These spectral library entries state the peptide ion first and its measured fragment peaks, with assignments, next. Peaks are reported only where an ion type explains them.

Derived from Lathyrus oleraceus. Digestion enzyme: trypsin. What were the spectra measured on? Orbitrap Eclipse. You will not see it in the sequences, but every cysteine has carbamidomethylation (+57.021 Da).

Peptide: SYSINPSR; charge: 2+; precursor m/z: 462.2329
<pre>
86.096[109] "Imm-L/I"
87.055[30] "Imm-N"
136.076[189] "Imm-Y"
158.092[18] "y1-NH3+"
173.129[108] "internal SI-CO"
175.119[108] "y1+"
183.113[31] "internal SI-H2O"
201.123[44] "internal SI"
223.108[999] "a2+"
251.103[122] "b2+"
262.151[19] "y2+"
315.166[16] "internal SIN"
320.124[89] "b3-H2O+"
328.179[12] "y6-H2O++"
338.135[47] "b3+"
342.178[79] "y3-NH3+"
359.204[206] "y3+"
455.240[13] "y4-H2O+"
473.247[308] "y4+"
586.331[175] "y5+"
655.351[38] "y6-H2O+"
673.363[899] "y6+"
</pre>
Conf.: high, 99%

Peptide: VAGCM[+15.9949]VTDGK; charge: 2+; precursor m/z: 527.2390
<pre>
84.081[235] "Imm-K-NH3"
101.071[47] "internal AG-CO"
129.065[61] "internal AG"
129.102[287] "y1-H2O+"
130.086[81] "y1-NH3+"
133.043[64] "Imm-C(cam)"
143.118[883] "a2+"
147.113[130] "y1+"
153.102[66] "b2-H2O+"
171.113[496] "b2+"
186.124[77] "y2-H2O+"
187.108[27] "y2-NH3+"
190.065[25] "internal GC-CO"
204.134[470] "y2+"
218.060[112] "internal GC"
219.116[25] "internal M[+15.9949]V-CO"
228.135[103] "b3+"
247.111[36] "internal M[+15.9949]V"
289.097[72] "internal AGC"
308.074[31] "internal CM[+15.9949]"
319.162[192] "y3+"
365.095[113] "internal GCM[+15.9949]"
381.676[41] "y7-CH4SO++"
388.165[31] "b4+"
402.199[51] "y4-H2O+"
404.670[31] "y7-H2O++"
410.188[87] "y8-CH4SO++"
413.676[240] "y7++"
420.209[471] "y4+"
436.129[30] "internal AGCM[+15.9949]"
442.187[211] "y8++"
445.708[60] "y9-CH4SO++"
463.188[36] "internal M[+15.9949]VTD"
464.163[79] "internal GCM[+15.9949]V"
477.706[304] "y9++"
507.205[55] "a5+"
519.278[306] "y5+"
535.202[95] "b5+"
602.314[174] "y6-CH4SO+"
648.307[26] "y6-H2O+"
666.313[448] "y6+"
762.342[91] "y7-CH4SO+"
819.365[662] "y8-CH4SO+"
826.343[144] "y7+"
865.356[51] "y8-H2O+"
883.363[999] "y8+"
890.402[306] "y9-CH4SO+"
954.400[436] "y9+"
</pre>
Conf.: high, 99%